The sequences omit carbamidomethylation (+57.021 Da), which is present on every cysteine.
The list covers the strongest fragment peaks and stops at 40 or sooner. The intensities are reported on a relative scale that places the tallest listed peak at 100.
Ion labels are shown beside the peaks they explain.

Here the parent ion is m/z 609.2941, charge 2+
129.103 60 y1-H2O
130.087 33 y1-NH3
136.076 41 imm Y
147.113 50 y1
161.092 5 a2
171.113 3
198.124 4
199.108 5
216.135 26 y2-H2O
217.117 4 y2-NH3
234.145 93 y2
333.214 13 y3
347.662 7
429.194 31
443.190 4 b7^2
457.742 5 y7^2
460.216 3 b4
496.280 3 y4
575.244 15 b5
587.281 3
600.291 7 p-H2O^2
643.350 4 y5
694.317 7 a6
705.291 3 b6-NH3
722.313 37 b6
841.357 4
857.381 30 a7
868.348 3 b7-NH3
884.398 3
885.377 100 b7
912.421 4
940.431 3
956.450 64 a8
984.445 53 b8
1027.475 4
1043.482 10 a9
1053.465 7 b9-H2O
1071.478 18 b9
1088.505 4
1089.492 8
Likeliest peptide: TSDRDFYVSK (99%)
Modifications: none; Calculated monoisotopic mass: 1216.5724 Da; Precursor mass error: +1.0 ppm; Backbone bonds with an ion: 7 of 9; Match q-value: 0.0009; Observed mass: 1216.574 Da; Residues whose order the peaks leave open: T1-D3

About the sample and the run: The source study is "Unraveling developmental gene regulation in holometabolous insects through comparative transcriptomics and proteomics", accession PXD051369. Organism: Bombyx mori. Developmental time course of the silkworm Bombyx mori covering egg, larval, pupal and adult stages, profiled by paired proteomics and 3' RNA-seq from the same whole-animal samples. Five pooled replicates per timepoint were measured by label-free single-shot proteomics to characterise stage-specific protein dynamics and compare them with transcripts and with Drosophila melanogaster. Proteins were cut into peptides with trypsin. These are HCD spectra acquired on Orbitrap Exploris 480.